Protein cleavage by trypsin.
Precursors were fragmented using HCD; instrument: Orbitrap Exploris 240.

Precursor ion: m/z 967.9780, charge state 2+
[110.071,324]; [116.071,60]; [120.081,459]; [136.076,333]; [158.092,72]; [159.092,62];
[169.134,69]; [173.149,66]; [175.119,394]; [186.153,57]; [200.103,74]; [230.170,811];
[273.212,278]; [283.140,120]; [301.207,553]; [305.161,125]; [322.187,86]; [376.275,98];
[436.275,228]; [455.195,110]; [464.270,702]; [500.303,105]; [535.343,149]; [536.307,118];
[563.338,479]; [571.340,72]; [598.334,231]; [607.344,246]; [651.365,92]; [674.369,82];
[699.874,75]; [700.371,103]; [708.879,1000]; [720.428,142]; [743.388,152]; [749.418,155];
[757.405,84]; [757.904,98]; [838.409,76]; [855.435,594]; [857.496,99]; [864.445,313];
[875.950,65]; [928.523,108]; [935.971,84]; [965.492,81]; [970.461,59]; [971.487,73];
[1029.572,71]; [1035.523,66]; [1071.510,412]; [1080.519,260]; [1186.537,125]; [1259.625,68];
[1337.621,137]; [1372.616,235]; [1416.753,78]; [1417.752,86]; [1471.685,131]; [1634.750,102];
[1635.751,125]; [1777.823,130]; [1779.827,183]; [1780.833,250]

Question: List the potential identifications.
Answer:
- (tmt)-AYVWDTDQEYLFR, confident, 99%

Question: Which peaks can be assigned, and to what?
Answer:
120.081,imm(F)
136.076,imm(Y)
158.092,y1-NH3
159.092,imm(W)
175.119,y1
230.170,whole tag
273.212,a1
301.207,b1
305.161,y2-NH3
322.187,y2
436.275,a2
464.270,b2
535.343,a3
563.338,b3
598.334,y4
749.418,b4
838.409,y6-NH3
855.435,y6
864.445,b5
965.492,b6
970.461,y7
1071.510,y8
1080.519,b7
1186.537,y9
1337.621,b9
1372.616,y10
1471.685,y11
1634.750,y12
1635.751,y12 M+1

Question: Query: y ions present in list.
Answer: y1, y2, y4, y6, y7, y8, y9, y10, y11 and y12.

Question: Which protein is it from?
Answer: Collectrin (Cltrn, Q9ESG4), residues 39 to 51.

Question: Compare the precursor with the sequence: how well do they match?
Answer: The error is +0.1 ppm relative to the theoretical m/z of 967.9779.

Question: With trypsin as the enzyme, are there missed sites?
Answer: No missed sites.